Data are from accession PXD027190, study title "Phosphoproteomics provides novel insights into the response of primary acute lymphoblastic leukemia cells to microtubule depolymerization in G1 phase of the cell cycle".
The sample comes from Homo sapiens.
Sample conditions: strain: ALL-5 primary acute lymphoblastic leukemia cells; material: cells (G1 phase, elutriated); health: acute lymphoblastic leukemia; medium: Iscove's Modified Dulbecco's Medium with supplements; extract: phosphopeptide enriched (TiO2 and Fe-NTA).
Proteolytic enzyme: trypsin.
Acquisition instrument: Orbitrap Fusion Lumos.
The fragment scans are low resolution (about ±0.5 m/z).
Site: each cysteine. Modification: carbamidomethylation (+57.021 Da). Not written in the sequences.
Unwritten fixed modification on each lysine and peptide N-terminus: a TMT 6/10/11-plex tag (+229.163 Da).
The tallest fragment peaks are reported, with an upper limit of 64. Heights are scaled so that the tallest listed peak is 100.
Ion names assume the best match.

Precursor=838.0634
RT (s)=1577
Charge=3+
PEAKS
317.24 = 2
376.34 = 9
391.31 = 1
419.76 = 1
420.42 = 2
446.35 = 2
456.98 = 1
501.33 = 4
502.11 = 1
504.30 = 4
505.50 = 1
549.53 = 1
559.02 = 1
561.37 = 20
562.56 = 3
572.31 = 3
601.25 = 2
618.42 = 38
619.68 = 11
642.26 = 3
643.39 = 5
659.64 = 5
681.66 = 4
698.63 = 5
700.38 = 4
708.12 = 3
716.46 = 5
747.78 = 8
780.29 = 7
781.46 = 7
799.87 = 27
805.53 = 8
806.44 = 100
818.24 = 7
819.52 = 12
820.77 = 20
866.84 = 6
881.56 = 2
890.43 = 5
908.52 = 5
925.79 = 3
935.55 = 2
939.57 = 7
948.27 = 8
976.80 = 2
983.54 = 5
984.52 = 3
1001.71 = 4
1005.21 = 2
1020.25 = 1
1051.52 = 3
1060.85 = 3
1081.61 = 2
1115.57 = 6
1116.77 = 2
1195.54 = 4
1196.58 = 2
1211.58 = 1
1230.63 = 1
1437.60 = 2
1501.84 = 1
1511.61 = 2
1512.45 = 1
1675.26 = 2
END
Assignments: 376.34 -> y1; 504.30 -> y2; 561.37 -> y3; 618.42 -> y4; 781.46 -> y5; 501.33 -> y7++; 1230.63 -> y9; 659.64 -> y10++; 716.46 -> y11++; 935.55 -> y15++; 572.31 -> b4; 643.39 -> b5; 700.38 -> b6; 1195.54 -> b10; 1511.61 -> b13; 1005.21 -> b18++; 805.53 -> parent-H3PO4+++; 505.50 -> y2 iso1; 562.56 -> y3 iso1; 1196.58 -> b10 iso1; 1512.45 -> b13 iso1
Peptide call: IGGDAGT[Phospho]SLNSNDYGYGGQK
Reliability: toss-up
Other candidates: IGGDAGTS[Phospho]LNSNDYGYGGQK (toss-up)
Localization is not certain.
Protein match: Far upstream element-binding protein 1 (FUBP1, Q96AE4)
Protein positions: 45-64
Neutral mass: 2511.168 Da